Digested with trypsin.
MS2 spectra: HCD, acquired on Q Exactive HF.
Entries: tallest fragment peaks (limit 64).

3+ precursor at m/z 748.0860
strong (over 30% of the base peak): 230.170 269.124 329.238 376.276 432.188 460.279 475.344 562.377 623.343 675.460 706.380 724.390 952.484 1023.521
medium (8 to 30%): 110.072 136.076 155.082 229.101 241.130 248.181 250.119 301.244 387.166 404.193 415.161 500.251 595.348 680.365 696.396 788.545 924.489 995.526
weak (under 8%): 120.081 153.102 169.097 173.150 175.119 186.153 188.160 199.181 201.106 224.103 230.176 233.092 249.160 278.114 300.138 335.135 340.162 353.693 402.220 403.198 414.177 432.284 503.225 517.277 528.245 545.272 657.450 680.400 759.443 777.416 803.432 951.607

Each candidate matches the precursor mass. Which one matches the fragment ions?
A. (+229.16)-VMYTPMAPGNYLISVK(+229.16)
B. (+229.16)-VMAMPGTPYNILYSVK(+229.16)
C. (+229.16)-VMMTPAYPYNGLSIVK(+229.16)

Answer: A

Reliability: high
Fragment annotation: 724.39 b(4); 562.38 y(3); 376.28 y(1); 269.12 internal PGN; 230.17 tag ion; 675.46 y(4); 623.34 b(3); 460.28 b(2); 952.48 b(6); 329.24 b(1); 1023.52 b(7); 706.38 b(4)-H2O; 475.34 y(2); 432.19 internal PGNY; 136.08 Y immonium; 155.08 internal PG; 301.24 a(1); 788.55 y(5); 595.35 a(3); 924.49 a(6); 696.40 a(4); 995.53 a(7); 229.10 internal PM; 250.12 internal NY-CO; 335.14 internal GNY; 300.14 internal PMA; 201.11 internal PM-CO; 432.28 a(2); 803.43 b(5)-H2O; 278.11 internal NY; 545.27 internal PGNYL; 951.61 y(6); 340.16 internal APGN; 169.10 internal AP; 657.45 y(4)-H2O